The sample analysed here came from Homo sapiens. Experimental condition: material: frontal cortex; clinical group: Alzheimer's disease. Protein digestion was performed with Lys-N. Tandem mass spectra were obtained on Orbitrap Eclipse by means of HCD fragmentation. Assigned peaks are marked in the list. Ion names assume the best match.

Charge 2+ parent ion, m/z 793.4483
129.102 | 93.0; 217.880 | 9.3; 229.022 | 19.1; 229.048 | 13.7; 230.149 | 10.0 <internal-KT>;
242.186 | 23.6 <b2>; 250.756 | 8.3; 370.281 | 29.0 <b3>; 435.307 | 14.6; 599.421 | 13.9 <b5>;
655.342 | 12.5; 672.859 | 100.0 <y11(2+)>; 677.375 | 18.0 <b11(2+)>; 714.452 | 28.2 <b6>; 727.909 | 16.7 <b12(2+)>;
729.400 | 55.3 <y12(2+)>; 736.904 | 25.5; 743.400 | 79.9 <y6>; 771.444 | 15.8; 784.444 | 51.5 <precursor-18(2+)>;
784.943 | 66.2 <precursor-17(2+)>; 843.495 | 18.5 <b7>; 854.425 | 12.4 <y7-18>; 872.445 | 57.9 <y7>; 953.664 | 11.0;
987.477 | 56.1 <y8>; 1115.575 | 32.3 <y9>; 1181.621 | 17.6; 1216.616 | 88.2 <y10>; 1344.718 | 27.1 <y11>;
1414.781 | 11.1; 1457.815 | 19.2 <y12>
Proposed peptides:
- KLKTKDEPQRETL: 0.99
Monoisotopic mass: 1584.8835 Da; From protein: CD9 antigen (CD9, P21926); Neutral mass: 1584.882 Da